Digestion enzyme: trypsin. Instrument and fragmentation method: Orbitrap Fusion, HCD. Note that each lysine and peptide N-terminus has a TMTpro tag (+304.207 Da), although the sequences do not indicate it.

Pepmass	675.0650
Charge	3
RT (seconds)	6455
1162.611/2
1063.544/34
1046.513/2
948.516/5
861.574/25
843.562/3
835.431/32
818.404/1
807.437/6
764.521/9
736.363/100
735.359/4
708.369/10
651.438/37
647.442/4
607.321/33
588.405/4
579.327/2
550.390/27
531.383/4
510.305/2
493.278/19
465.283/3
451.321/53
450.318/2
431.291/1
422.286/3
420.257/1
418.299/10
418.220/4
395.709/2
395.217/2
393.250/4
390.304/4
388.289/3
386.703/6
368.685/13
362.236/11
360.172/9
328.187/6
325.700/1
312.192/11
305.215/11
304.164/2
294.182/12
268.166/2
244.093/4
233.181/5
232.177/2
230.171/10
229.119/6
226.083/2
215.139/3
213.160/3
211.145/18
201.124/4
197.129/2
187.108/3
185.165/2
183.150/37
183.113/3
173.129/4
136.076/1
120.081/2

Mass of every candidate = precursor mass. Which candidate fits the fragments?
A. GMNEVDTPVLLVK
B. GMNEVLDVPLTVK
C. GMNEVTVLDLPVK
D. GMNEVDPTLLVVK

Answer: B (GMNEVLDVPLTVK). b and y ions matched in the spectrum: 7 for A, 14 for B, 8 for C and 7 for D.

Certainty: 0.99
What each peak is: 451.321 (y1) | 550.390 (y2) | 651.438 (y3) | 764.521 (y4) | 861.574 (y5) | 431.291 (y5(2+)) | 362.236 (b1) | 493.278 (b2) | 607.321 (b3) | 736.363 (b4) | 835.431 (b5) | 948.516 (b6) | 1063.544 (b7) | 1162.611 (b8) | 843.562 (y5-H2O) | 422.286 (y5-H2O(2+)) | 818.404 (b5-NH3) | 1046.513 (b7-NH3) | 465.283 (a2) | 579.327 (a3) | 708.369 (a4) | 807.437 (a5) | 173.129 (TV-CO internal) | 183.113 (TV-H2O internal) | 183.150 (PL-CO internal) | 185.165 (VL-CO internal) | 197.129 (VP internal) | 201.124 (TV internal) | 211.145 (PL internal) | 213.160 (VL internal) | 215.139 (LT internal) | 226.083 (NE-H2O internal) | 229.119 (EV internal) | 244.093 (NE internal) | 294.182 (PLT-H2O internal) | 312.192 (PLT internal) | 328.187 (VLD internal) | 305.215 (tag ion)